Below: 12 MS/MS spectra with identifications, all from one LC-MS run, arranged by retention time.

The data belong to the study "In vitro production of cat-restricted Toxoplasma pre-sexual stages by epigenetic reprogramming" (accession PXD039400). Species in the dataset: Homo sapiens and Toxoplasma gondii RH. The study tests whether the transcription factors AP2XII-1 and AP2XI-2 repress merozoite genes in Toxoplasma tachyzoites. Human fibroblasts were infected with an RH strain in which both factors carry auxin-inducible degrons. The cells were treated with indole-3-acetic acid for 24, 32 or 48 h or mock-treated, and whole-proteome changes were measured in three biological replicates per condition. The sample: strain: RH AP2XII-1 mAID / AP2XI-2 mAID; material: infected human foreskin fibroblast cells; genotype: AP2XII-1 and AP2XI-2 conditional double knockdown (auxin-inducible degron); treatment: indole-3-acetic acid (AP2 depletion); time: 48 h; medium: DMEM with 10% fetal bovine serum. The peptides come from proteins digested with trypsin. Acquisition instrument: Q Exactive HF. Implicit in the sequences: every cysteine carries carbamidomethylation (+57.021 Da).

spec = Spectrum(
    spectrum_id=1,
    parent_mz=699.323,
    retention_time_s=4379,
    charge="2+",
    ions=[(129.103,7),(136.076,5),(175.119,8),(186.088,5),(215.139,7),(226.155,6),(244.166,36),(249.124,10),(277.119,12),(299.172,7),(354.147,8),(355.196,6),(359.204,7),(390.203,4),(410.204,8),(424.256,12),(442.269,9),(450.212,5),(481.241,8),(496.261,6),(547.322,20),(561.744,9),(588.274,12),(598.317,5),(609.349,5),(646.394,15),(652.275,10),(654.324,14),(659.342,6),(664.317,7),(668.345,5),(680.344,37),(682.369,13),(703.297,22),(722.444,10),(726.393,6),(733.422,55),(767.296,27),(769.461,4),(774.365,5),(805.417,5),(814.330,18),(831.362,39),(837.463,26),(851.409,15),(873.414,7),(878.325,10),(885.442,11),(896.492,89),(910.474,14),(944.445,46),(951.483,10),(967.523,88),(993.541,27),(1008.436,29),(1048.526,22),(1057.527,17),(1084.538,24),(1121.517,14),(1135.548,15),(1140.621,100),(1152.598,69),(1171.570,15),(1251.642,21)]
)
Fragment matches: 175.119 y1 +R, 450.212 y3 +M[+15.9949]Q, 652.275 y5 +SD, 767.296 y6 +D, 1008.436 y8 +LQ, 1121.517 y9 +L, 277.119 b2 +EF, 390.203 b3 +L, 588.274 y5-CH4SO, 703.297 y6-CH4SO, 831.362 y7-CH4SO, 878.325 y7-NH3, 944.445 y8-CH4SO, 1057.527 y9-CH4SO, 249.124 a2
Likeliest peptide: EFLLQDSDM[+15.9949]QR
Confidence: 90%
Calculated monoisotopic mass: 1396.6293 Da
Share of listed intensity explained: 22%
Protein match: DNA helicase (BN1205_070150, A0A125YPL0)
Species: Toxoplasma gondii
Precursor neutral mass: 1396.631 Da
Further peaks fit a co-eluting peptide: KQFGVDILHPSR (2+), giving 359.204 y3, 496.261 y4, 609.349 y5, 837.463 y7, 993.541 y9, 1140.621 y10

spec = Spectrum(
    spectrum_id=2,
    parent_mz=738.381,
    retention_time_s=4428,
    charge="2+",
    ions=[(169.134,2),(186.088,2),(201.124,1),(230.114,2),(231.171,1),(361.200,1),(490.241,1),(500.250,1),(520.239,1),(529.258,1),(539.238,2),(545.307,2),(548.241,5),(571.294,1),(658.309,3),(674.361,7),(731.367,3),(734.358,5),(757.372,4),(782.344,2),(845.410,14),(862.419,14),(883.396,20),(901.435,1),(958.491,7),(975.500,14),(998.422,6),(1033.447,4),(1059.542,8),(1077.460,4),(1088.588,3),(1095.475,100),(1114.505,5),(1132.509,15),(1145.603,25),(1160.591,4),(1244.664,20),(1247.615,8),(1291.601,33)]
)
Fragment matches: 231.171 y2 +LV, 529.258 b5, 658.309 b6 +E, 757.372 b7 +V, 901.435 b9 +SG, 1132.509 b12 +SSG, 1114.505 b12-H2O
Likeliest peptide: VADDKEVSGSSGILV
Confidence: 90%
Calculated monoisotopic mass: 1474.7515 Da
Share of listed intensity explained: 9%
Protein match: Prefoldin subunit 2 (BN1205_014200, A0A0F7UTS9)
Species: Toxoplasma gondii
Precursor neutral mass: 1474.747 Da
Further peaks fit a co-eluting peptide: GQPVPDTYEEWR (2+), giving 186.088 b2, 361.200 y2, 490.241 y3, 782.344 y5, 883.396 y6, 998.422 y7, 1095.475 y8, 1291.601 y10

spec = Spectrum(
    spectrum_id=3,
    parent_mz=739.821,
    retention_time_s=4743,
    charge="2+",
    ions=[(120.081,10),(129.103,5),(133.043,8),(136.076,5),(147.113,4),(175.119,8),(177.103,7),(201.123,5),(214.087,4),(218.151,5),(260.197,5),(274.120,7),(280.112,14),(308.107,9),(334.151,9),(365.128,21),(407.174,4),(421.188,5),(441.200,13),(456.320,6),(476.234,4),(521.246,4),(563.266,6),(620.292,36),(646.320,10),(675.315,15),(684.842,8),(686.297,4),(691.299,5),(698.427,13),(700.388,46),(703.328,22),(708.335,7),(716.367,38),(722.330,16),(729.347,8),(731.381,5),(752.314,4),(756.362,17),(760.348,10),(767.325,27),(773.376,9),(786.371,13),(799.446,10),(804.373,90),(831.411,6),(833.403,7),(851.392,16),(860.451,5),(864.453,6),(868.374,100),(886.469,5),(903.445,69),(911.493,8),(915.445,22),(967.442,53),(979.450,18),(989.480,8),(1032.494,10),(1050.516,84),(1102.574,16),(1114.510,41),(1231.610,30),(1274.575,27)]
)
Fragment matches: 147.113 y1 +K, 218.151 y2 +A, 476.234 y4 +EE, 563.266 y5 +S, 620.292 y6 +G, 767.325 y7 +M[+15.9949], 868.374 y8 +T, 967.442 y9 +V, 1114.510 y10 +F, 365.128 b3 +GFC, 129.103 y1-H2O, 201.123 y2-NH3, 703.328 y7-CH4SO, 804.373 y8-CH4SO, 903.445 y9-CH4SO, 1050.516 y10-CH4SO, 177.103 a2, 407.174 int(CFV), 120.081 imm. F, 133.043 imm. C(cam)
Likeliest peptide: GFCFVTM[+15.9949]GSEEAK
Confidence: 99%
Calculated monoisotopic mass: 1477.6218 Da
Share of listed intensity explained: 54%
Protein match: RNA binding motif-containing protein (BN1205_080800, B9Q1D4)
Species: Toxoplasma gondii
Precursor neutral mass: 1477.627 Da

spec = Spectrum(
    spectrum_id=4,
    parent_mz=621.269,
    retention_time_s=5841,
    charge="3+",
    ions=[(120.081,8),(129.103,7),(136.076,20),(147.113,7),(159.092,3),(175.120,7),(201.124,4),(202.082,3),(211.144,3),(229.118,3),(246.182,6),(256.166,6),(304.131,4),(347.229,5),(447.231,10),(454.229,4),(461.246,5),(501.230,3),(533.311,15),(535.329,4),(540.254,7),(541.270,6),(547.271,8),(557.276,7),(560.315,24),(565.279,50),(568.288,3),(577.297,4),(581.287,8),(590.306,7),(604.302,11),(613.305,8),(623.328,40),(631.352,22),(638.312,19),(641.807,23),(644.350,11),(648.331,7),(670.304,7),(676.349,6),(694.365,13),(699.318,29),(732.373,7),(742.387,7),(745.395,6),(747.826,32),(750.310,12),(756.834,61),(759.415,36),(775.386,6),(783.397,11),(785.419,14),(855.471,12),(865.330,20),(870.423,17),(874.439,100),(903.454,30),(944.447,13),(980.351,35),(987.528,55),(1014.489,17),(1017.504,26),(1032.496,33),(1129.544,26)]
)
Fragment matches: 147.113 y1 +K, 246.182 y2 +V, 347.229 y3 +T, 533.311 y4 +W, 648.331 y5 +D, 641.807 y10^2+, 699.318 y11^2+ +D, 756.834 y12^2+ +D, 129.103 y1-H2O, 747.826 y12-H2O^2+, 120.081 imm. F, 136.076 imm. Y, 159.092 imm. W
Likeliest peptide: EGYDDSDREFDWTVK
Confidence: 99%
Calculated monoisotopic mass: 1860.7802 Da
Share of listed intensity explained: 22%
Protein match: Casein kinase I (BN1205_083180, A0A0F7V420)
Species: Toxoplasma gondii
Precursor neutral mass: 1860.785 Da

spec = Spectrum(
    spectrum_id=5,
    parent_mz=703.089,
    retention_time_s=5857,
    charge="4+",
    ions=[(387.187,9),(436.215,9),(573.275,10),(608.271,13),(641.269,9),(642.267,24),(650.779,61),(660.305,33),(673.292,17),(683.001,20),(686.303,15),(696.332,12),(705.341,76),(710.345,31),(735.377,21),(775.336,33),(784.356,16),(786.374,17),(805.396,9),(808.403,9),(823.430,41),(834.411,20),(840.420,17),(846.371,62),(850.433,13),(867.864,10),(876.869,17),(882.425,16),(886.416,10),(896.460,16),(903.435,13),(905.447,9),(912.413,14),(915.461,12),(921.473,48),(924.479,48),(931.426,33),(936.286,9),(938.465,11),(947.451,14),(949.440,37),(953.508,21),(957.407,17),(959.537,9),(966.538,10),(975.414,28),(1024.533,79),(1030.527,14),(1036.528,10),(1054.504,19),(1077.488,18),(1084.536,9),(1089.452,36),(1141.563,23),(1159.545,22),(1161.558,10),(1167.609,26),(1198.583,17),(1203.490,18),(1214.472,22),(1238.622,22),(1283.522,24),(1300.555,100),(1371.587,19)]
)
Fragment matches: 436.215 y4, 573.275 y5 +H, 660.305 y6 +S, 775.336 y7 +D, 846.371 y8 +A, 975.414 y9 +E, 1089.452 y10 +N, 1203.490 y11 +N, 1300.555 y12 +P, 650.779 y12^2+, 1371.587 y13 +A, 686.303 y13^2+, 886.416 y17^2+, 387.187 b4, 957.407 y9-H2O, 1283.522 y12-NH3, 642.267 y12-NH3^2+
Likeliest peptide: ASLDVGASSLHSSLLAPNNEADSHSSSR
Confidence: 90%
Calculated monoisotopic mass: 2808.3274 Da
Share of listed intensity explained: 34%
Protein match: Putative transmembrane protein (BN1205_053110, V4ZCD6)
Species: Toxoplasma gondii
Precursor neutral mass: 2808.327 Da

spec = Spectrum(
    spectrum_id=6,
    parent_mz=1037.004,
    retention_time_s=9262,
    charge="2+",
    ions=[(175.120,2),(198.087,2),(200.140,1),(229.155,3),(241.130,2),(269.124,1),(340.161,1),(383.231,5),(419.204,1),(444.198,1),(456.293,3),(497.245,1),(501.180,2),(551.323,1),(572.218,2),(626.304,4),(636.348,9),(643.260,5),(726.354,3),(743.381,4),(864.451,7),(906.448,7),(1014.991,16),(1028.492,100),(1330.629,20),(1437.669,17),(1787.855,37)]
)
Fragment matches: 175.120 y1 +R, 636.348 y5, 864.451 y7 +VE, 1330.629 y11, 1787.855 y15, 497.245 b4, 743.381 b6 +FV, 906.448 b7 +Y, 1437.669 b12, 269.124 b2-NH3, 626.304 b5-H2O, 726.354 b6-NH3, 1028.492 p-NH3^2+
Likeliest peptide: REPNFVYSSEVETFVNR
Confidence: 90%
Calculated monoisotopic mass: 2071.9963 Da
Share of listed intensity explained: 83%
Precursor neutral mass: 2071.993 Da

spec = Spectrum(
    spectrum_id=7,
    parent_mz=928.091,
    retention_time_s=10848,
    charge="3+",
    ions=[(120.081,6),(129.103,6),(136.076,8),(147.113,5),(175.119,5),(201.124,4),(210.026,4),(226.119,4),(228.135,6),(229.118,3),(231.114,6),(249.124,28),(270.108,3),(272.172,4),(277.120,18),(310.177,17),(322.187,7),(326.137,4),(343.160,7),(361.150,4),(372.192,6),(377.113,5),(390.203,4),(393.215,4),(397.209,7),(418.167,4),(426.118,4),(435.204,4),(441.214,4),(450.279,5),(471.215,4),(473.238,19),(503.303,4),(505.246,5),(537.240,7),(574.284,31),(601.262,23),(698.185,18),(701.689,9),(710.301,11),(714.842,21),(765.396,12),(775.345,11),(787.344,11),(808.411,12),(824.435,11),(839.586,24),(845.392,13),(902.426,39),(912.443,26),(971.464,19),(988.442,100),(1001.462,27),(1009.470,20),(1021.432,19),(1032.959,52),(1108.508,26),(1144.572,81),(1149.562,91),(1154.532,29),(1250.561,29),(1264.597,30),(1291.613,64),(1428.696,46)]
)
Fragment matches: 147.113 y1 +K, 310.177 y2 +Y, 473.238 y3 +Y, 574.284 y4 +T, 1144.572 y9, 1291.613 y10 +F, 1428.696 y11 +H, 714.842 y11^2+, 902.426 y14^2+ +DM[+15.9949]I, 1032.959 y16^2+ +CT, 277.120 b2 +EF, 390.203 b3 +L, 129.103 y1-H2O, 912.443 y7-NH3, 372.192 b3-H2O, 601.262 b5-H2O, 249.124 a2, 228.135 int(LN), 343.160 int(LND), 377.113 int(CTD), 120.081 imm. F, 136.076 imm. Y
Likeliest peptide: EFLNDVCTDM[+15.9949]IHFTNQNLTYYK
Confidence: 99%
Calculated monoisotopic mass: 2781.2415 Da
Share of listed intensity explained: 45%
Protein match: ATP-binding cassette sub-family F member 1 (BN1205_010090, A0A0F7URF8)
Species: Toxoplasma gondii
Precursor neutral mass: 2781.251 Da

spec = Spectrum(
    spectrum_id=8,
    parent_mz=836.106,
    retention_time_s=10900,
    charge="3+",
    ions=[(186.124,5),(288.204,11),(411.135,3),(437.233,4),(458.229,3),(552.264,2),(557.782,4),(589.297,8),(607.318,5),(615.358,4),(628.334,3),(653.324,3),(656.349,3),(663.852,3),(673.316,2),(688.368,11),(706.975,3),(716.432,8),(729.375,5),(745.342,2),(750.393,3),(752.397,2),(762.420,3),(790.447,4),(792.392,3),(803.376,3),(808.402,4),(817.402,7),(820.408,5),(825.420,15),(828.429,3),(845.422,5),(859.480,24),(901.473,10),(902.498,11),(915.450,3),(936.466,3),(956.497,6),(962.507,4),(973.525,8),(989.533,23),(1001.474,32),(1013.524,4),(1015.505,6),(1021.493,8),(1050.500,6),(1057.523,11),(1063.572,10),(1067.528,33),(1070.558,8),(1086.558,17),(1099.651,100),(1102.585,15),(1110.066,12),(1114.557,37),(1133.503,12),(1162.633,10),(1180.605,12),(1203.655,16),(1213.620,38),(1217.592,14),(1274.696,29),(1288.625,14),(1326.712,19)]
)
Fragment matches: 288.204 y2 +IR, 589.297 y5 +ADD, 688.368 y6 +V, 825.420 y7 +H, 1067.528 y9 +NQ, 1180.605 y10 +I, 1001.474 b9, 1114.557 b10 +I, 557.782 b10^2+, 1213.620 b11 +V, 607.318 b11^2+, 1326.712 b12 +L, 663.852 b12^2+, 1110.066 b20^2+, 808.402 y7-NH3, 936.466 y8-NH3, 1050.500 y9-NH3, 901.473 b16-NH3^2+, 1086.558 a10
Likeliest peptide: TMTERPDIGIVLINQHVADDIR
Confidence: 90%
Calculated monoisotopic mass: 2505.3010 Da
Share of listed intensity explained: 40%
Precursor neutral mass: 2505.296 Da

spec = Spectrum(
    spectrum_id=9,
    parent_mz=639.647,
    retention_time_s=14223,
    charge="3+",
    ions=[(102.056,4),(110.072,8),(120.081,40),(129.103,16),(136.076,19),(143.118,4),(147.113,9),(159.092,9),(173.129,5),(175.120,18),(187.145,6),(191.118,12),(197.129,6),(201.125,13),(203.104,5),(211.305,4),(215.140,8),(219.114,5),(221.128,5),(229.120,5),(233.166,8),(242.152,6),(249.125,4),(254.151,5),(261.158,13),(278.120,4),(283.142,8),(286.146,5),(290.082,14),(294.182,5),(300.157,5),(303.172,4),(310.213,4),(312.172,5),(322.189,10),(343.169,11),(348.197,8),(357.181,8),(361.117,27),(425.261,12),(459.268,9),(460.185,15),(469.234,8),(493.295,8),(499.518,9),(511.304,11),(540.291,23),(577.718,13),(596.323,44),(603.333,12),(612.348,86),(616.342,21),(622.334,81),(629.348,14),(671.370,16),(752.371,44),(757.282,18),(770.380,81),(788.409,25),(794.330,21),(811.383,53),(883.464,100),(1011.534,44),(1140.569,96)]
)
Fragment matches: 175.120 y1 +R, 425.261 y3 +LH, 540.291 y4 +D, 770.380 y6 +ET, 883.464 y7 +L, 1011.534 y8 +Q, 1140.569 y9 +E, 219.114 b2 +AF, 752.371 y6-H2O, 191.118 a2, 300.157 int(EAV), 361.117 int(CEA), 460.185 int(CEAV), 102.056 imm. E, 110.072 imm. H, 120.081 imm. F
Likeliest peptide: AFCEAVVEQLETDLHR
Confidence: 99%
Calculated monoisotopic mass: 1915.9098 Da
Share of listed intensity explained: 44%
Protein match: Uncharacterized protein (BN1205_065190, V5BA46)
Species: Toxoplasma gondii
Precursor neutral mass: 1915.919 Da

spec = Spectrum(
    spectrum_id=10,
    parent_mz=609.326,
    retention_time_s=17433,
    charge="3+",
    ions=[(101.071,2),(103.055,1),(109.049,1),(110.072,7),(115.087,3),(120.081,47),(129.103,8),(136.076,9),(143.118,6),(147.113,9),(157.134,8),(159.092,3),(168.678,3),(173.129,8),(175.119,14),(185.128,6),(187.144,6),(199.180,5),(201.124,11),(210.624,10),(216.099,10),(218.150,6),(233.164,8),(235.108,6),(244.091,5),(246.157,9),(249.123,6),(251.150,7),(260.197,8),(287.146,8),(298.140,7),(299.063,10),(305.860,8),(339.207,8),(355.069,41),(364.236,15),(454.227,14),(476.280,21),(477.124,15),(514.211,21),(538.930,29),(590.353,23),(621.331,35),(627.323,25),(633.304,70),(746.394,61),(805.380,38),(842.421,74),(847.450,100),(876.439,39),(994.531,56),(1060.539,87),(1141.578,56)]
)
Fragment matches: 147.113 y1 +K, 260.197 y2 +I, 633.304 y5 +DEE, 746.394 y6 +L, 847.450 y7 +T, 1141.578 y9 +FF, 185.128 b2 +LA, 129.103 y1-H2O, 157.134 a2, 101.071 imm. Q, 120.081 imm. F
Likeliest peptide: LASLQTAFFTLDEEIK
Confidence: 90%
Calculated monoisotopic mass: 1824.9509 Da
Share of listed intensity explained: 34%
Protein match: V-type ATPase, D subunit protein (BN1205_088690, B9Q1M4)
Species: Toxoplasma gondii
Precursor neutral mass: 1824.956 Da

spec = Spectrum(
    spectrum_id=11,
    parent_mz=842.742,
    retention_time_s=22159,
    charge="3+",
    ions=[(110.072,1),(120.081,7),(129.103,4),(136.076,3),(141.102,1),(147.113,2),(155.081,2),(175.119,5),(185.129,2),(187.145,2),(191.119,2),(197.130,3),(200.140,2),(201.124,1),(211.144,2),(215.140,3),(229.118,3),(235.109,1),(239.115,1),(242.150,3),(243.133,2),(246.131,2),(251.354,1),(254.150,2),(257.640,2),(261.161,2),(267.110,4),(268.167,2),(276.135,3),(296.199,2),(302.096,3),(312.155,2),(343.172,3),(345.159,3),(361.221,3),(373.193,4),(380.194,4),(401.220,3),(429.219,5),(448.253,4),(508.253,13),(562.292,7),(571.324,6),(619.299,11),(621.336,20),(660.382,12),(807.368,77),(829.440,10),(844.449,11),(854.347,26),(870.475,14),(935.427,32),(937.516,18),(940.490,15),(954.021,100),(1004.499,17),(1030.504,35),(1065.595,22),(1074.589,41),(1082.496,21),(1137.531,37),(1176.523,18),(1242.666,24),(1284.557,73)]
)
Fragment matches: 175.119 y1 +R, 361.221 y3 +SV, 619.299 y5 +EE, 807.368 y7 +GM, 935.427 y8 +Q, 1082.496 y9 +F, 1284.557 y11 +SD, 200.140 b2 +AK, 870.475 b8, 1030.504 b9 +C, 1242.666 b11 +LV, 373.193 int(CLV), 429.219 int(PSML), 120.081 imm. F
Likeliest peptide: AKPSMLIECLVSDFQGMEESVR
Confidence: 90%
Calculated monoisotopic mass: 2525.1964 Da
Share of listed intensity explained: 41%
Protein match: Lipoyl synthase, apicoplast (lipA, Q86G50)
Species: Toxoplasma gondii
Precursor neutral mass: 2525.204 Da

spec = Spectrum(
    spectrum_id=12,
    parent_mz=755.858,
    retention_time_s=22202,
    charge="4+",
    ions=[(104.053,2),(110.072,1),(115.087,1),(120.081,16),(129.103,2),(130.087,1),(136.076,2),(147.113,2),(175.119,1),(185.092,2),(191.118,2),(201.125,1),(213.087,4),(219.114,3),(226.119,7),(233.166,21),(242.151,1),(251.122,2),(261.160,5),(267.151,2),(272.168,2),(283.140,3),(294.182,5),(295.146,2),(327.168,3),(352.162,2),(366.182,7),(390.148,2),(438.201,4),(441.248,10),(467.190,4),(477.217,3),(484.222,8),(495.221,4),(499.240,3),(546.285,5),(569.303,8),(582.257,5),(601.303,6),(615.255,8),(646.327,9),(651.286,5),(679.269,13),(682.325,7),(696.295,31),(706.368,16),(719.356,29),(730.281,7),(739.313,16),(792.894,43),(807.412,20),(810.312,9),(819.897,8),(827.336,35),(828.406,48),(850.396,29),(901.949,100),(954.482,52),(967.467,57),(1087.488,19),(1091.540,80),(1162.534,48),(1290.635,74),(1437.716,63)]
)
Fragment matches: 147.113 y1 +K, 294.182 y2 +F, 441.248 y3 +F, 569.303 y4 +Q, 706.368 y5 +H, 807.412 y6 +T, 954.482 y7 +F, 1091.540 y8 +H, 1290.635 y10 +AQ, 1437.716 y11 +F, 719.356 y11^2+, 792.894 y12^2+ +F, 828.406 y13^2+ +A, 901.949 y14^2+ +F, 967.467 y15^2+ +M, 261.160 b2 +FI, 1087.488 b10, 129.103 y1-H2O, 130.087 y1-NH3, 601.303 y9-H2O^2+, 819.897 y13-NH3^2+, 233.166 a2, 185.092 int(PD-CO), 191.118 int(FA-CO), 213.087 int(PD), 219.114 int(FA), 226.119 int(PQ), 267.151 int(FF-CO), 283.140 int(PQG), 295.146 int(FF), 366.182 int(FAF), 438.201 int(PDPQ), 495.221 int(PDPQG), 615.255 int(PQGSNM), 104.053 imm. M, 110.072 imm. H, 120.081 imm. F
Likeliest peptide: FIPDPQGSNMMFAFFAQHFTHQFFK
Confidence: 99%
Calculated monoisotopic mass: 3019.3938 Da
Share of listed intensity explained: 74%
Protein match: Prostaglandin G/H synthase 2 (PTGS2, P35354)
Species: Homo sapiens
Precursor neutral mass: 3019.403 Da